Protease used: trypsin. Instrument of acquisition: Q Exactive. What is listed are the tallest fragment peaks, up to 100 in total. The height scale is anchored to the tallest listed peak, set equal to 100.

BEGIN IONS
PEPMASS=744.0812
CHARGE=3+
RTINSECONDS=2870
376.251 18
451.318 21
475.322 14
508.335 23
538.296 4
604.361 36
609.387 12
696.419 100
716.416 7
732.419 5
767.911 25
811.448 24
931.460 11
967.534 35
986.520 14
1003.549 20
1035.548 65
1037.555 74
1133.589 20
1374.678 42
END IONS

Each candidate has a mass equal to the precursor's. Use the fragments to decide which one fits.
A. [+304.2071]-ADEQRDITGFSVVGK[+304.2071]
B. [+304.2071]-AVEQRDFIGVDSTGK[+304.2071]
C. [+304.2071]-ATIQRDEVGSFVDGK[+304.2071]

It is B, [+304.2071]-AVEQRDFIGVDSTGK[+304.2071].

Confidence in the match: secure
Fragment assignments: 376.25 is b_1, 451.32 is y_1, 475.32 is b_2, 508.34 is y_2, 604.36 is b_3, 609.39 is y_3, 696.42 is y_4, 732.42 is b_4, 767.91 is b_11^2, 811.45 is y_5, 967.53 is y_7, 986.52 is b_6-17, 1003.55 is b_6, 1133.59 is b_7-17